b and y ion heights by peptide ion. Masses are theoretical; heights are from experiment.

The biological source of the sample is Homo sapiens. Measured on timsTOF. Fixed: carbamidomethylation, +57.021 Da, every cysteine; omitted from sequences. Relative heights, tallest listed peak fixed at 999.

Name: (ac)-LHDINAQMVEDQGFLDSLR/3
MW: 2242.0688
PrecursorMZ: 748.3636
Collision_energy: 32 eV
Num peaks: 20
417.709 664 b7(2+)
483.229 766 b8(2+)
490.262 846 y4
532.763 687 b9(2+)
603.346 670 y5
635.315 573 b5
639.820 528 y11(2+)
706.352 233 b6
747.338 999 b13(2+)
750.414 641 y6
807.436 369 y7
834.410 244 b7
861.909 545 y15(2+)
918.451 278 y16(2+)
935.495 340 y8
965.451 250 b8
1050.521 375 y9
1064.519 290 b9
1179.564 488 y10
1278.632 437 y11

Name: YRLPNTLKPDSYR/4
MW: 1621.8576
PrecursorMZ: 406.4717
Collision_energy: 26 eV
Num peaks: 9
213.111 498 y3(2+)
320.172 490 b2
383.198 225 y6(2+)
425.214 563 y3
433.256 206 b3
490.264 183 y8(2+)
540.241 173 y4
637.294 999 y5
765.389 206 y6

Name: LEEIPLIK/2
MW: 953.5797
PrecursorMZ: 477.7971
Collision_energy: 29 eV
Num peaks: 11
243.134 309 b2
260.197 271 y2
372.177 254 b3
373.281 198 y3
470.334 999 y4
485.261 222 b4
582.313 176 b5
583.418 260 y5
695.397 173 b6
712.460 701 y6
841.503 241 y7

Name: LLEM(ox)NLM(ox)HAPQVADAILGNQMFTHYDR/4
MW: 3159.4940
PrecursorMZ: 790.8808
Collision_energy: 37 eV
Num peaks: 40
227.175 383 b2
290.146 253 y2
453.209 265 y3
485.216 284 y7(2+)
503.253 375 b4
507.741 577 b8(2+)
543.260 498 b9(2+)
549.245 340 y8(2+)
590.268 257 y4
591.786 367 b10(2+)
606.267 154 y9(2+)
617.296 340 b5
634.777 999 y10(2+)
655.815 351 b11(2+)
691.316 498 y5
691.320 825 y11(2+)
705.349 265 b12(2+)
740.868 288 b13(2+)
747.862 403 y12(2+)
783.380 201 y13(2+)
798.381 395 b14(2+)
833.900 280 b15(2+)
838.384 253 y6
840.894 391 y14(2+)
876.412 979 y15(2+)
877.416 446 b7
890.442 355 b16(2+)
925.946 588 y16(2+)
969.425 237 y7
989.976 253 y17(2+)
1014.475 225 b8
1038.502 312 y18(2+)
1085.512 257 b9
1097.483 205 y8
1142.550 438 y20(2+)
1211.526 122 y9
1216.068 197 y21(2+)
1268.548 126 y10
1286.124 122 b23(2+)
1381.632 166 y11

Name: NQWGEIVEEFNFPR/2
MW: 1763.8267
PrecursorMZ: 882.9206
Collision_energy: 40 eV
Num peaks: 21
243.109 198 b2
272.172 357 y2
419.240 396 y3
429.188 202 b3
486.210 379 b4
533.283 228 y4
615.252 999 b5
680.352 439 y5
728.336 495 b6
809.394 469 y6
827.405 413 b7
938.437 599 y7
956.447 323 b8
1037.505 396 y8
1085.490 211 b9
1150.589 487 y9
1232.558 233 b10
1279.632 138 y10
1336.653 172 y11
1346.601 314 b11
1522.733 366 y12

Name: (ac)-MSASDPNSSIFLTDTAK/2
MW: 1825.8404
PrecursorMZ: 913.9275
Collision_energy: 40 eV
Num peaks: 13
319.198 348 y3
332.127 972 b3
419.159 342 b4
534.186 999 b5
648.356 646 y6
795.425 304 y7
908.509 619 y8
995.541 212 y9
1082.573 342 y10
1292.583 375 b12
1293.668 185 y12
1393.630 293 b13
1495.728 147 y14

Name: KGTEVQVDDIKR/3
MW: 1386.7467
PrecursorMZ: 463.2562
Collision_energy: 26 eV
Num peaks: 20
303.214 242 y2
323.680 457 y5(2+)
416.214 676 b4
416.298 377 y3
486.777 999 y8(2+)
515.282 580 b5
531.325 622 y4
543.277 161 b10(2+)
551.299 192 y9(2+)
601.822 258 y10(2+)
630.333 330 y11(2+)
643.341 761 b6
646.352 822 y5
742.409 400 b7
745.420 204 y6
857.436 327 b8
873.479 207 y7
972.463 184 b9
972.547 288 y8
1101.590 161 y9

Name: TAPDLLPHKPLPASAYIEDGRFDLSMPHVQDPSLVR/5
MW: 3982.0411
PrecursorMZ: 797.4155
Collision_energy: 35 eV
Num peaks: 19
270.145 760 b3
385.172 502 b4
498.256 423 b5
571.356 460 y5
574.315 680 y10(2+)
592.345 607 b11(2+)
686.383 460 y6
797.406 999 y14(2+)
814.442 405 y7
845.452 809 b8
870.941 619 y15(2+)
893.499 521 b17(2+)
913.510 460 y8
948.991 552 y16(2+)
1015.533 306 b19(2+)
1147.622 165 y10
1183.683 190 b11
1237.610 343 y21(2+)
1352.163 496 y24(2+)

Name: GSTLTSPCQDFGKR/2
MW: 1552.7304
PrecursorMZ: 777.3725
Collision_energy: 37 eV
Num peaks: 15
246.108 579 b3
303.214 480 y2
359.193 573 b4
360.235 530 y3
460.240 229 b5
507.304 502 y4
547.272 590 b6
622.331 328 y5
750.389 213 y6
910.420 480 y7
932.414 273 b9
1007.473 966 y8
1047.441 246 b10
1094.505 999 y9
1195.552 136 y10

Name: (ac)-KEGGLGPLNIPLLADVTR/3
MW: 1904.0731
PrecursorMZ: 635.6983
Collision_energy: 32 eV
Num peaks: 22
337.695 488 y6(2+)
341.182 524 b7(2+)
375.235 130 y3
397.724 659 b8(2+)
414.198 206 b4
442.764 784 y8(2+)
454.745 999 b9(2+)
490.262 435 y4
499.306 609 y9(2+)
511.287 166 b10(2+)
527.282 211 b5
561.299 488 y5
584.304 833 b6
674.383 977 y6
787.467 390 y7
794.441 564 b8
884.520 833 y8
908.484 977 b9
997.604 408 y9
1021.568 345 b10
1111.647 376 y10
1231.704 305 b12

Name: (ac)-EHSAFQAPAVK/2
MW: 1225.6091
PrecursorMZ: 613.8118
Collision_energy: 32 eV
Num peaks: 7
309.119 948 b2
613.367 735 y6
614.257 353 b5
742.315 646 b6
813.353 353 b7
831.472 999 y8
918.504 566 y9